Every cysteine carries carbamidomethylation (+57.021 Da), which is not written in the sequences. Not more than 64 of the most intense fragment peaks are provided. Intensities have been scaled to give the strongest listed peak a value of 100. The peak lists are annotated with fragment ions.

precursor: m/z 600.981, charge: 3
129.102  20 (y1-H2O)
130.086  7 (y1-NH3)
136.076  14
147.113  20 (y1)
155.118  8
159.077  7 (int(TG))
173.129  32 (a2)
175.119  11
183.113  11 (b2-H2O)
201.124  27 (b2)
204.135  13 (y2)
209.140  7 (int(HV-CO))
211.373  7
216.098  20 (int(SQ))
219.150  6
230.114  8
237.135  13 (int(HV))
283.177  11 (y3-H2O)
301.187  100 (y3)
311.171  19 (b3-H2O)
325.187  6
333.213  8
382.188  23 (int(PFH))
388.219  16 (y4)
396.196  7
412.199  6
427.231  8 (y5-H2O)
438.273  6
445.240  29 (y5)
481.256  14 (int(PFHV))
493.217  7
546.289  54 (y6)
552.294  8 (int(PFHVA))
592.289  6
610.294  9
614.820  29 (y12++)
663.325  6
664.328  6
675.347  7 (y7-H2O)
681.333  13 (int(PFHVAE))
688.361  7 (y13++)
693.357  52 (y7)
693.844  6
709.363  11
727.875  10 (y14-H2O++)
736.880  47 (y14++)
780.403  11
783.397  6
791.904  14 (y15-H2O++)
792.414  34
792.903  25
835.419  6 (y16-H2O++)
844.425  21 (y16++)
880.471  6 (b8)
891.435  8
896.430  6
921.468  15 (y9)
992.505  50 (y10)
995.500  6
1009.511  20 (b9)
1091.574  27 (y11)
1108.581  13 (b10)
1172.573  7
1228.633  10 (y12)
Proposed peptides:
1) LSQPFHVAEVFTGSPGK | 99%
Mods: none
Chemical formula: C83H125N21O24
Calculated monoisotopic mass: 1799.9206 Da
Protein match: ATP synthase subunit beta (atpD, Q0K5M7)
Position in protein: 407-423
Neutral mass: 1799.921 Da
Peptide ends: one end was not made by the enzyme
Order taken from the database: none

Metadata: The sample derives from Cupriavidus necator H16. Sample details: strain: H16 (DSM 428); genome: GCA_000009285.2; material: whole cells; setting: chemostat steady state; medium: minimal medium, ammonium limitation (fructose carbon source); dilution rate: 0.20 per hour. The sample was digested using trypsin. Instrument = Q Exactive HF; fragmentation = HCD.